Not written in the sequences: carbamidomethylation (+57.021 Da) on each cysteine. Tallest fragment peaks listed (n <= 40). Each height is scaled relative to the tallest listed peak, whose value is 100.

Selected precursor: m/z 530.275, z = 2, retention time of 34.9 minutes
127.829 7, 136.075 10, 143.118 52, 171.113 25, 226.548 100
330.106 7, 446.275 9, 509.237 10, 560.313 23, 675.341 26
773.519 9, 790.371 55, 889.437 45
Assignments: 446.275 (y4), 560.313 (y5), 675.341 (y6), 790.371 (y7), 889.437 (y8), 171.113 (b2), 143.118 (a2)
Likeliest peptide: GLVDDNGTIR, secure, 99%
Chemical formula: C43H74N14O17
Theoretical neutral mass: 1058.5356 Da
Intensity explained: 62%
Cleavages seen: 5 of 9
Precursor neutral mass: 1058.535 Da
Stretches of unproven order: G1-L2, G7-R10

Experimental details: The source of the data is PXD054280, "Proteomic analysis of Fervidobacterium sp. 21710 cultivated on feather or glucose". Conditions of this sample: organism: Fervidobacterium sp; strain: DSM 21710; genome: CP126500. Digestion of the proteins employed trypsin. Note that the instrument was Orbitrap Exploris 480.